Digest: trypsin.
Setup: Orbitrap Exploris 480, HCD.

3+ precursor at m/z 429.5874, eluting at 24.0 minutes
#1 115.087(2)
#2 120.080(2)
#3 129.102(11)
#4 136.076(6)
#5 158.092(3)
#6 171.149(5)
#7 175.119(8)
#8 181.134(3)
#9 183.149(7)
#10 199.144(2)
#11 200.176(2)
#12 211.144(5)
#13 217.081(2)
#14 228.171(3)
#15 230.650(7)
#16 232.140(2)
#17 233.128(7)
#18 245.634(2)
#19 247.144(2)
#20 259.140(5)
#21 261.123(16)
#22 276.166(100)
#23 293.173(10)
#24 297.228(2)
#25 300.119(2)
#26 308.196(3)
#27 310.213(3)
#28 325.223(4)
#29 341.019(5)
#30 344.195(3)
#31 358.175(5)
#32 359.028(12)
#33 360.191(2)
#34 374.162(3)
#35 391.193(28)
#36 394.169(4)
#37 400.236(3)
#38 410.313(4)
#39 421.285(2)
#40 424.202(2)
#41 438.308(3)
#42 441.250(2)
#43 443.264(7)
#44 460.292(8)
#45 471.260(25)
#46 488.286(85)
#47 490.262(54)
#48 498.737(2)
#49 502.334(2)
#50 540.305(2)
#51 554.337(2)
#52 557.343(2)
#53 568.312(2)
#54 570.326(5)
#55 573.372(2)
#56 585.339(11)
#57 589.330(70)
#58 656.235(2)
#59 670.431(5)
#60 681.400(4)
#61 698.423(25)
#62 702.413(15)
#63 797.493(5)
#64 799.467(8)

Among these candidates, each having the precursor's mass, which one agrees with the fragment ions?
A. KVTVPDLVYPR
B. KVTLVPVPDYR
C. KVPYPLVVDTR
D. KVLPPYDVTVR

The answer is C. b and y ion matches: 2 for A, 2 for B, 16 for C and 5 for D.

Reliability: confident, 99%
Matched peaks: 136.076 (Imm-Y); 158.092 (y1-17); 171.149 (int(VV-28)); 175.119 (y1); 199.144 (int(VV)); 200.176 (a2); 211.144 (b2-17); 217.081 (int(DT)); 228.171 (b2); 233.128 (int(PY-28)); 245.634 (y4^2); 259.140 (y2-17); 261.123 (int(PY)); 276.166 (y2); 293.173 (b5^2); 297.228 (a3); 308.196 (b3-17); 310.213 (int(PLV)); 325.223 (b3); 358.175 (int(PYP)); 360.191 (int(VPY)); 374.162 (y3-17); 391.193 (y3); 400.236 (y7^2); 460.292 (a4); 471.260 (b4-17); 488.286 (b4); 490.262 (y4); 557.343 (a5); 568.312 (b5-17); 570.326 (int(PYPLV)); 585.339 (b5); 589.330 (y5); 670.431 (a6); 681.400 (b6-17); 698.423 (b6); 702.413 (y6); 797.493 (b7); 799.467 (y7)